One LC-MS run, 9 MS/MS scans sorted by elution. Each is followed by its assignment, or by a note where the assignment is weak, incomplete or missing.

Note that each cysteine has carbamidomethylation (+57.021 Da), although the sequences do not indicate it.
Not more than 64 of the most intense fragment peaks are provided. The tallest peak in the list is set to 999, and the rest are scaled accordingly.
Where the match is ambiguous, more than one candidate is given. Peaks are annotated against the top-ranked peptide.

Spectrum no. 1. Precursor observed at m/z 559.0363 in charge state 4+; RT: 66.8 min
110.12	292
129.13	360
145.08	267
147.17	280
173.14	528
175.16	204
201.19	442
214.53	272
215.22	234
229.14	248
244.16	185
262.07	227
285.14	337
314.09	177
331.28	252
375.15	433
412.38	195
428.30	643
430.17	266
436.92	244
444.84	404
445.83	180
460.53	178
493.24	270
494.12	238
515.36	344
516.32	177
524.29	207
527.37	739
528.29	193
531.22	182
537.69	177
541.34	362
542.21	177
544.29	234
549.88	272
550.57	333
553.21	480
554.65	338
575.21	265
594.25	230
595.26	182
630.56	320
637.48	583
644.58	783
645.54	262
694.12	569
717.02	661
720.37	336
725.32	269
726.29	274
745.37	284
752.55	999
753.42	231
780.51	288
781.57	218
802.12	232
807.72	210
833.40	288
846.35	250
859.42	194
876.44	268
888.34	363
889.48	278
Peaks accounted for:
644.58 b12²⁺
428.30 y4
694.12 b13²⁺
173.14 a2
201.19 b2
129.13 y1-H2O
515.36 y5
554.65 precursor-H2O⁴⁺
630.56 y6
110.12 imm. H
745.37 y7
147.17 y1
331.28 y3
846.35 y8
802.12 b15²⁺
859.42 b16²⁺
ID: SLVHEVGKPPQDVTDDSPPSK picked at isotope +1
Est. probability: 99%
Modifications: none; Elemental formula: C96H154N26O35

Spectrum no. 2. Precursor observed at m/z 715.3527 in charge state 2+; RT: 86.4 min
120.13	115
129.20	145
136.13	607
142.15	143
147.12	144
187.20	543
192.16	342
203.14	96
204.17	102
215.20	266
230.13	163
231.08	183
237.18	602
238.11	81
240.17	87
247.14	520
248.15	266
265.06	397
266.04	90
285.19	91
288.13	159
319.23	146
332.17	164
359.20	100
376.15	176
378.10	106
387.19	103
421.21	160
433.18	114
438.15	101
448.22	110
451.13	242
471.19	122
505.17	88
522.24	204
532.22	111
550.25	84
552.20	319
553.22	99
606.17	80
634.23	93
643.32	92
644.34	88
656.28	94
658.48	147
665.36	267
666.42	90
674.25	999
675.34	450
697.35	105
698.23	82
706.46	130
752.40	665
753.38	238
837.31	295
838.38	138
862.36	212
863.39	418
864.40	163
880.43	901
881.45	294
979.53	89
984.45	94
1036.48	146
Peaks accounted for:
880.43 y7
752.40 y6
237.18 a2
247.14 b2-H2O
863.39 y7-NH3
265.06 b2
552.20 y4
881.45 y7 13C
665.36 y5
248.15 y2
451.13 b4
753.38 y6 13C
522.24 a5
231.08 y2-NH3
376.15 b3-H2O
864.40 y7-NH3 13C
230.13 y2-H2O
421.21 y3-NH3
1036.48 y9
147.12 y1
706.46 precursor-H2O²⁺
433.18 b4-H2O
532.22 b5-H2O
438.15 y3
553.22 y4 13C
666.42 y5 13C
979.53 y8
550.25 b5
ID: YTEGVQSLNW[+3.9949]TK
Est. probability: 90%
Modifications: oxidation to kynurenine on W10; Elemental formula: C63H96N16O22

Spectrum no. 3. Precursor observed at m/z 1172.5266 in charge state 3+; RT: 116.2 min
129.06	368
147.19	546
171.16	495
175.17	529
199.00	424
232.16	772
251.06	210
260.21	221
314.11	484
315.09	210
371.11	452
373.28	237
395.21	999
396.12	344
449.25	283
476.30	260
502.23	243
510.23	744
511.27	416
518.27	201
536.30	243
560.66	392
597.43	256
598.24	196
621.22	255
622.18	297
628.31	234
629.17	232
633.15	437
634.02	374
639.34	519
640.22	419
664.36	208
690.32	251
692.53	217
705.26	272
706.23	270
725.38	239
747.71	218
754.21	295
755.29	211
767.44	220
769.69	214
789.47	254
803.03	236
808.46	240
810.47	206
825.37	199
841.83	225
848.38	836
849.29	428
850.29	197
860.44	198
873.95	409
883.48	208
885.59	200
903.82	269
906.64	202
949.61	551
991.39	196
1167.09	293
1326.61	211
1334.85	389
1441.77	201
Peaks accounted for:
395.21 y7²⁺
848.38 b8
949.61 y8
147.19 y1
171.16 a2
371.11 b4
633.15 b6
849.29 b8 13C
199.00 b2
873.95 b16-H2O²⁺
1334.85 y23²⁺
129.06 y1-H2O
705.26 b13²⁺
789.47 y7
690.32 y6
502.23 y4
373.28 y3
260.21 y2
518.27 b5
ID: PTGDFDSKPSW[+3.9949]ADQVEEEGEDDKCVTSELLK
Est. probability: 35%
Runners-up: other (65%)

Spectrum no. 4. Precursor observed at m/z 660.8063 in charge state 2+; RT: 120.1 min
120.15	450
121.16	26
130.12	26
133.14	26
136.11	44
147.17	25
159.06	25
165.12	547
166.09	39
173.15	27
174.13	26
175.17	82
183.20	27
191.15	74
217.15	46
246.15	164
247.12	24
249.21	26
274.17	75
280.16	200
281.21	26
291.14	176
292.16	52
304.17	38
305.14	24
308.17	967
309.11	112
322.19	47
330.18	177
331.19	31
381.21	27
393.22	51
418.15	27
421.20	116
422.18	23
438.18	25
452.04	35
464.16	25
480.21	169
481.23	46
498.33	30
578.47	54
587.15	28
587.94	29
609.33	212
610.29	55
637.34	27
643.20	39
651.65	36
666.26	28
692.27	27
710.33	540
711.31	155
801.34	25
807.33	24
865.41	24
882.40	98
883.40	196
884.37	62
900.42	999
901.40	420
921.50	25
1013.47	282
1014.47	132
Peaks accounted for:
900.42 y7
308.17 b2
710.33 y6
901.40 y7 13C
1013.47 y8
609.33 y5
280.16 a2
883.40 y7-NH3
480.21 y4
711.31 y6 13C
1014.47 y8 13C
421.20 b3
882.40 y7-H2O
175.17 y1
884.37 y7-NH3 13C
610.29 y5 13C
322.19 y2
481.23 y4 13C
304.17 y2-H2O
692.27 y6-H2O
422.18 b3 13C
ID: FCIW[+3.9949]TESAFR
Est. probability: 90%
Modifications: oxidation to kynurenine on W4; Elemental formula: C60H85N15O17S

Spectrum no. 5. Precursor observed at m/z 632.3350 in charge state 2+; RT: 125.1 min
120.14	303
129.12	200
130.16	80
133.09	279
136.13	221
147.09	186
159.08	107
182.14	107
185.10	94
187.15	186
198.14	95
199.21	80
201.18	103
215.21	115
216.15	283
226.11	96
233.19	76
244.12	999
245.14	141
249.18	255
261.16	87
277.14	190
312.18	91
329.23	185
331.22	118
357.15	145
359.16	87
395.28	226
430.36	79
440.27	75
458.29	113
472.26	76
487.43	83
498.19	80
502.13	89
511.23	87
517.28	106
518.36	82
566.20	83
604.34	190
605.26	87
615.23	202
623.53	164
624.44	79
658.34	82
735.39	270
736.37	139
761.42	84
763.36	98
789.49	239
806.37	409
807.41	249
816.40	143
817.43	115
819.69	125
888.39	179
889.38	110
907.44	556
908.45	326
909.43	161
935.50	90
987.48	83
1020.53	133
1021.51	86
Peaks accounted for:
244.12 b2
907.44 y9
806.37 y8
908.45 y9 13C
216.15 a2
735.39 y7
807.41 y8 13C
129.12 y1-H2O
604.34 y6
147.09 y1
329.23 a3
623.53 precursor-H2O²⁺
357.15 b3
816.40 b8-H2O
736.37 y7 13C
1020.53 y10
331.22 y3
458.29 b4
517.28 y5
226.11 b2-H2O
605.26 y6 13C
511.23 b5-H2O
1021.51 y10 13C
430.36 y4
440.27 b4-H2O
ID: N[+0.9840]QLTAMSSVLAK
Est. probability: 75%
Runners-up: NQ[+0.9840]LTAMSSVLAK (25%)
The fragments leave the site open.

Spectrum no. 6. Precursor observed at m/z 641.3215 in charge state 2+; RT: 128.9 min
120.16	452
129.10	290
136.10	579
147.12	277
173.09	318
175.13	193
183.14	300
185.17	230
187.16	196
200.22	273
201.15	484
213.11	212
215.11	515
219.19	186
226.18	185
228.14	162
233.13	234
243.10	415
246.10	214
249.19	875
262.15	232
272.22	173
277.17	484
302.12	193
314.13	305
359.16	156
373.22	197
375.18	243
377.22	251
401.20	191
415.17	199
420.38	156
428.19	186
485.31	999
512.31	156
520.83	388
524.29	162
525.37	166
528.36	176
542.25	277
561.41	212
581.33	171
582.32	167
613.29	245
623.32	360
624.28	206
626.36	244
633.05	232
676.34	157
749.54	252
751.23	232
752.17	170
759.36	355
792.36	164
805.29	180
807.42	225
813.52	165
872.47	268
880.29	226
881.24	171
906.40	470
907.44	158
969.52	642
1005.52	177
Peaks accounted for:
249.19 a2
277.17 b2
906.40 y7
129.10 y1-H2O
147.12 y1
377.22 y3
262.15 y2
805.29 y6
1005.52 y8
792.36 b6
907.44 y7 13C
676.34 y5
359.16 y3-H2O or b3-NH3
ID: YLVTEWLN[+0.9840]DK
Est. probability: 98%
Modifications: deamidation on N8; Elemental formula: C60H88N12O19

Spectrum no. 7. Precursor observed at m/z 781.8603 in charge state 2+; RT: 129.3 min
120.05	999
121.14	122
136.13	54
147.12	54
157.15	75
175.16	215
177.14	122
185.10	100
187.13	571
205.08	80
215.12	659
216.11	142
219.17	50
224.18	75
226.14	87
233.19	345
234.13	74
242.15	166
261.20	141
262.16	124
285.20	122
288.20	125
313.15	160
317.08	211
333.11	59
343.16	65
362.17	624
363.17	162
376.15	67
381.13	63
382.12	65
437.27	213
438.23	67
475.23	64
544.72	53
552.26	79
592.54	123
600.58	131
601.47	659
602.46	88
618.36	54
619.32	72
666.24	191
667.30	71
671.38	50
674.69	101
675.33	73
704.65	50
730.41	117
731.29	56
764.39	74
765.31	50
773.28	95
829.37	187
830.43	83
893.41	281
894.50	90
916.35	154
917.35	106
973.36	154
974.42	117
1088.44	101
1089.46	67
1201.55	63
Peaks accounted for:
120.05 imm. F
215.12 b2
601.47 y10²⁺
362.17 b3
187.13 a2
175.16 y1
437.27 y3
666.24 y5
829.37 y6
363.17 b3 13C
916.35 y7
973.36 y8
974.42 y8 13C
917.35 y7 13C
1088.44 y9
830.43 y6 13C
552.26 y4
157.15 y1-H2O
619.32 a6
667.30 y5 13C
1089.46 y9 13C
438.23 y3 13C
475.23 b4
1201.55 y10
136.13 imm. Y
544.72 y9²⁺
ID: DVFLN[+0.9840]GSYNDYVR
Est. probability: 95%
Modifications: deamidation on N5; Elemental formula: C70H99N17O24

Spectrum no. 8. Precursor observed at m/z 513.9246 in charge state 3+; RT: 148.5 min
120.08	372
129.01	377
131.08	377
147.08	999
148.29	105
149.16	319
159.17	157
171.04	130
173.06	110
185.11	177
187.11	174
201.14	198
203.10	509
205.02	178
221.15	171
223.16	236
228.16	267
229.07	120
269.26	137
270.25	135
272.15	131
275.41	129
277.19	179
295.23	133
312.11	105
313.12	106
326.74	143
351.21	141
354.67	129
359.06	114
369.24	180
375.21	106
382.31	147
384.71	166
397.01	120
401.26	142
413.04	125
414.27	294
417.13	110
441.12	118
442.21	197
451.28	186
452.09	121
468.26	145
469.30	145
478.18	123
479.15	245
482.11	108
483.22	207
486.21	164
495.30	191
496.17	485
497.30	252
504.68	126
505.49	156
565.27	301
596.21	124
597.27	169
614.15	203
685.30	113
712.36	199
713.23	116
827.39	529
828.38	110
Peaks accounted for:
147.08 y1
827.39 y6
120.08 imm. F
565.27 y4
414.27 b3 or y6²⁺
228.16 b2
712.36 y5
451.28 y3
597.27 b5-NH3
159.17 imm. W
713.23 y5 13C
ID: LNWLSVDFNNW[+3.9949]K
Est. probability: 85%
Runners-up: other (15%)
Modifications: oxidation to kynurenine on W11; Elemental formula: C72H102N18O20

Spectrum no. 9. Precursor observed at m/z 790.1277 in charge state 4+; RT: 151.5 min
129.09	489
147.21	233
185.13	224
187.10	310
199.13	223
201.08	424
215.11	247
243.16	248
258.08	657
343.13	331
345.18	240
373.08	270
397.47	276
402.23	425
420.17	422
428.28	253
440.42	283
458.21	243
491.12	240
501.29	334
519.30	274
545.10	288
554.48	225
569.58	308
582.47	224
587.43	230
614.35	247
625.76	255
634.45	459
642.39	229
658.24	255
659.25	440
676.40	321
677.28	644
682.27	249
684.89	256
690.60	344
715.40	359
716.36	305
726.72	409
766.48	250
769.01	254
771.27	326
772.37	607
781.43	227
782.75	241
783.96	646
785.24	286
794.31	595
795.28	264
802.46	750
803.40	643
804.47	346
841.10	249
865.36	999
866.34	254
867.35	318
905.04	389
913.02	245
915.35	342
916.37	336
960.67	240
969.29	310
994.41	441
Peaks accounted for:
865.36 y7
258.08 b3
794.31 y6
129.09 b2
634.45 y5
994.41 y8
402.23 y3-H2O
420.17 y3
905.04 b18²⁺
501.29 y4-H2O
969.29 b19²⁺
519.30 y4
795.28 y6 13C
866.34 y7 13C
243.16 y2-NH3
458.21 b5
147.21 y1
554.48 y9²⁺
ID: GAELSEENSEGGLHVDLAQIIEACDVCLK picked at isotope +1
Est. probability: 50%
Runners-up: GAEISEENSEGGLHVDLAQIIEACDVCLK picked at isotope +1 (50%)
The I/L forms fit the peaks equally well.

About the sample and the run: Species sampled: Mus musculus. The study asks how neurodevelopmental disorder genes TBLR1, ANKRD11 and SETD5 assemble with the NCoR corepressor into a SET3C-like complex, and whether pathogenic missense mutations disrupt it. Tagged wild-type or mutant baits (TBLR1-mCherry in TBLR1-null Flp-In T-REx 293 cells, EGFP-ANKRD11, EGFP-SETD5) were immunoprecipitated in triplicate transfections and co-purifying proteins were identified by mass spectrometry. The proteins had been digested by trypsin. The fragmentation method was HCD. Fragments were measured at unit resolution, so match them within 0.5 m/z.